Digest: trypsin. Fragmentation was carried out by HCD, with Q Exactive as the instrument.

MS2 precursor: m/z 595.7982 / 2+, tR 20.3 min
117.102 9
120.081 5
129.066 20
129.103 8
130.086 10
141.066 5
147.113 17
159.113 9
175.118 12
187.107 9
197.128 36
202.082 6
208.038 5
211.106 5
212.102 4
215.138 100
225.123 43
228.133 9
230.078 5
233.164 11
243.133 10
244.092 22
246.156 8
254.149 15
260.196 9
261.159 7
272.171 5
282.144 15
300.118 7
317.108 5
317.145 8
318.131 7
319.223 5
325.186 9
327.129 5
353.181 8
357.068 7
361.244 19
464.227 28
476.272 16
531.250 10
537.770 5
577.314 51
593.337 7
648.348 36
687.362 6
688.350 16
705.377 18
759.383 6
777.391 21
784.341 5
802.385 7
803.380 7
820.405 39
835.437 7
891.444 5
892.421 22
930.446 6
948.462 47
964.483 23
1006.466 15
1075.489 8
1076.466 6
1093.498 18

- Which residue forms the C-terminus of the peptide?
  K, that is, lysine.

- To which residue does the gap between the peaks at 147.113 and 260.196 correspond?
  A gap of 113.083 fits leucine or isoleucine (L/I), residue mass 113.084.

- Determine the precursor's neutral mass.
  1189.582 Da, from (m/z − 1.00728) × 2.

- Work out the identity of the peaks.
  y(1) +K (147.113) | y(2) +L (260.196) | y(3) +T (361.244) | y(4) +D (476.272) | y(5) +T (577.314) | y(6) +Q (705.377) | y(7) +D (820.405) | y(8) +A (891.444) | y(9) +G (948.462) | b(2) +EL (243.133) | y(1)-H2O (129.103) | y(1)-NH3 (130.086) | y(6)-H2O (687.362) | y(6)-NH3 (688.350) | y(7)-H2O (802.385) | y(7)-NH3 (803.380) | y(9)-H2O (930.446) | b(2)-H2O (225.123) | b(3)-H2O (282.144) | b(4)-H2O (353.181) | a(2) (215.138) | internal GA (129.066) | internal DQ (244.092) | internal TDT-H2O (300.118) | internal TDT (318.131)

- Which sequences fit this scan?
  ELGADQTDTLK
Confidence: very high

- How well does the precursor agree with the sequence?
  The m/z should be 595.7986 in theory, so the error is -0.7 ppm.

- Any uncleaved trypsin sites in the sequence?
  None were missed.

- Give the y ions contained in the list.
  y1, y2, y3, y4, y5, y6, y7, y8 and y9.